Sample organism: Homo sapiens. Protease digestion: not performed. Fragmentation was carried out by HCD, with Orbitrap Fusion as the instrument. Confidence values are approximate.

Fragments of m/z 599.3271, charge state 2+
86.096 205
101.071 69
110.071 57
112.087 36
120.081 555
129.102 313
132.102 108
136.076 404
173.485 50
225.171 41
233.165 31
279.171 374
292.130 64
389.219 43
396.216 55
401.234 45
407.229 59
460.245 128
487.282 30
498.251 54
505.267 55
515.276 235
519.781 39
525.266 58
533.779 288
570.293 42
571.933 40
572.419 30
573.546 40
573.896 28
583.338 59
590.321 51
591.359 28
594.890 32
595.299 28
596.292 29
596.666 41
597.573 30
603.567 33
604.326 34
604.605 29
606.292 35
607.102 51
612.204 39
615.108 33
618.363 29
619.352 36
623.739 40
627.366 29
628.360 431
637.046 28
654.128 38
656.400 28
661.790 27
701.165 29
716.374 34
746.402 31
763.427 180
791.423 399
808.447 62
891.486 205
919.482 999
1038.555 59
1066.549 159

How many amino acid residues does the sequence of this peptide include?
Residues: 9.

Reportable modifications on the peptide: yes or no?
No, none to report.

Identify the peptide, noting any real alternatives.
* RIMNLYQFI [99%]

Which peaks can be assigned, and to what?
Imm-L/I: 86.096
Imm-Q: 101.071
Imm-R-NH3: 112.087
Imm-F: 120.081
y1: 132.102
Imm-Y: 136.076
y2: 279.171
internal-YQ: 292.130
y3-H2O: 389.219
b6++: 396.216
b3: 401.234
y3: 407.229
b7++: 460.245
a4: 487.282
b4-NH3: 498.251
b4: 515.276
b8-NH3++: 525.266
b8++: 533.779
y4: 570.293
prec-H2O++: 590.321
b5: 628.360
a6: 763.427
b6: 791.423
a7: 891.486
b7: 919.482
a8: 1038.555
b8: 1066.549

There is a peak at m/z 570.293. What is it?
The ion y4 accounts for m/z 570.293: the last 4 residues (YQFI), charge 1+.